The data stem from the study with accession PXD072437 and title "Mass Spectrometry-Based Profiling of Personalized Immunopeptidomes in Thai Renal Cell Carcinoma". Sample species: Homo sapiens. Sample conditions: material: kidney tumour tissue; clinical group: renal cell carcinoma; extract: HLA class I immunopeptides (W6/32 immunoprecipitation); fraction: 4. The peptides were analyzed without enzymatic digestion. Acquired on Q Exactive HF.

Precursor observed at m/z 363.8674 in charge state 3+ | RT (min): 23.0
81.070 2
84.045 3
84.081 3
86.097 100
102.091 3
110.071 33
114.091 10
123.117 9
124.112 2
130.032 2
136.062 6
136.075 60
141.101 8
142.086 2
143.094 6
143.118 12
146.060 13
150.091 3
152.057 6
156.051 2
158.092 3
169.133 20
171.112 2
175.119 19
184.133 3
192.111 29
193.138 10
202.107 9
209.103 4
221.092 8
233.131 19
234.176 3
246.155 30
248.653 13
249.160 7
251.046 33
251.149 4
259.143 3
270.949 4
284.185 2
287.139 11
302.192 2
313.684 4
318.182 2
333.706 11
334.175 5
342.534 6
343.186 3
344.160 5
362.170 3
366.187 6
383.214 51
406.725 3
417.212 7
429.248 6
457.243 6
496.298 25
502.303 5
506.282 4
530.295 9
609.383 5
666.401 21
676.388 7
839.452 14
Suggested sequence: M[Oxidation]LYGLIHAR
Match probability: 99%
Formula: C49H80N14O12S; Calculated mass: 1088.5801 Da; Bonds covered: 6 of 8; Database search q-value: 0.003; Neutral mass: 1088.580 Da
Identified fragments:
175.119 → y1+
246.155 → y2+
383.214 → y3+
192.111 → y3++
496.298 → y4+
248.653 → y4++
609.383 → y5+
666.401 → y6+
333.706 → y6++
158.092 → y1-NH3+
366.187 → y3-NH3+
406.725 → y7-NH3++
417.212 → b4-CH4SO+
530.295 → b5-CH4SO+
233.131 → a2+
342.534 → p-CH4SO+++
143.118 → int GL-CO
171.112 → int GL
209.103 → int HA
221.092 → int YG
251.149 → int IH
334.175 → int LYG
86.097 → imm(L/I)
110.071 → imm(H)
136.075 → imm(Y)